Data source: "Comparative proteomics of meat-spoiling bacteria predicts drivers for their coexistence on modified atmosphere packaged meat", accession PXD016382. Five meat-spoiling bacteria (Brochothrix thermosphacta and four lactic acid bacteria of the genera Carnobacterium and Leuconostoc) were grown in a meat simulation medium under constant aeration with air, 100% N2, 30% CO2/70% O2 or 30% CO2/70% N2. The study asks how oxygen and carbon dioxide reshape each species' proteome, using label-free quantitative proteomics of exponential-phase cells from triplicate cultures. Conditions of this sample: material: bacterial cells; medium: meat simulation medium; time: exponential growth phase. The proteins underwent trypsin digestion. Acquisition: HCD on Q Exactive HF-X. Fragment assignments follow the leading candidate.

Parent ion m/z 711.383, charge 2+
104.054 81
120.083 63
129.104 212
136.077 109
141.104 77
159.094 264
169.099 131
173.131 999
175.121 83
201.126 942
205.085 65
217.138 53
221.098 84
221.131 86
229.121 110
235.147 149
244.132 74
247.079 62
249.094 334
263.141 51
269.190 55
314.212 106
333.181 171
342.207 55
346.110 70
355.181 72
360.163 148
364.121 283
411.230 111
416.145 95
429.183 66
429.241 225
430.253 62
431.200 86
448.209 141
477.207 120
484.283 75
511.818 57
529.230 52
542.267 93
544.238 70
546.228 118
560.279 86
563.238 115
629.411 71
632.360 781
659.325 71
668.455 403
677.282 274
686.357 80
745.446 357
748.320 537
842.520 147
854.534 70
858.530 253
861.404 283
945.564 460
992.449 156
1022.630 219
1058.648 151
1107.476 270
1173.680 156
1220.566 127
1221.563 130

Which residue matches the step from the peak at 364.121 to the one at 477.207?
The match is leucine or isoleucine (L/I): gap 113.086, residue mass 113.084.

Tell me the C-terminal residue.
Arginine, i.e. R.

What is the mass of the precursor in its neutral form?
From (m/z − 1.00728) × 2 we get 1420.751 Da.

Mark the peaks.
- 104.054: Imm-M
- 120.083: Imm-F
- 175.121: y1
- 221.098: a2
- 249.094: b2
- 346.110: b3-H2O
- 364.121: b3
- 477.207: b4
- 546.228: b5-H2O
- 632.360: y6
- 745.446: y7
- 858.530: y8
- 945.564: y9
- 1058.648: y10
- 1173.680: y11

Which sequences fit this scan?
M[Oxidation]TDLSIIPFGGVR
Probability correct: 99%
Not ruled out: none in contention
Probable second peptide in the scan: SLLDMLANDDKGE (2+, m/z 710.84): b2 201.126, y2 205.085, b3 314.212, y3 333.181, b4 429.241, y4 448.209, b5 560.279, y5 563.238, y6 677.282, y7 748.320, y8 861.404, y9 992.449, y10 1107.476, y11 1220.566